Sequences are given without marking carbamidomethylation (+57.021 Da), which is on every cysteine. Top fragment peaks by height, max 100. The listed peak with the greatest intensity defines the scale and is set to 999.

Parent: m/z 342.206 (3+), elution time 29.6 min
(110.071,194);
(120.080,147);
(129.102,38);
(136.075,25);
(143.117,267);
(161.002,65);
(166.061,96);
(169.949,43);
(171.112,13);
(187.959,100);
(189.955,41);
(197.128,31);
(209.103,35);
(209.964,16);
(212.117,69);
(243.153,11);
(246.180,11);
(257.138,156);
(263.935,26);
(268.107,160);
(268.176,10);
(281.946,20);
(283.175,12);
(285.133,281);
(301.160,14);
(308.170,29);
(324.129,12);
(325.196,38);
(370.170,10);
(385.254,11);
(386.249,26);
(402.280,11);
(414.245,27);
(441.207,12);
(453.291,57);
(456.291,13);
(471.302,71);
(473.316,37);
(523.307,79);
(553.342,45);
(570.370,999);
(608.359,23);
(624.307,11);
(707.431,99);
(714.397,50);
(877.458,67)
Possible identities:
- GLFHPARKV [99%]
Mods: none
Formula: C48H77N15O10
Monoisotopic mass: 1023.5978 Da
Share of listed intensity explained: 66%
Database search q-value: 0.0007
Protein match: Splicing factor 3B subunit 1 (SF3B1, O75533)
Position in protein: 1253-1261
Observed mass: 1023.596 Da
Residues the ladder does not order: G1-L2, K8-V9
Identified fragments: y(5) (570.370); int FH (285.133); a(2) (143.117); imm. H (110.071); int FH-CO (257.138); imm. F (120.080); y(6) (707.431); int PARK (453.291); y(5)-NH3 (553.342); int PAR (325.196); y(4) (473.316); y(4)-NH3 (456.291); b(2) (171.112); y(3)-NH3 (385.254); y(3) (402.280); y(2) (246.180)

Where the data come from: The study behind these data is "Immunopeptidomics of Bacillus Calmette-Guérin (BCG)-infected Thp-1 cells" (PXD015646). There was no protease digestion in this experiment. Note that the instrument was Orbitrap Fusion Lumos.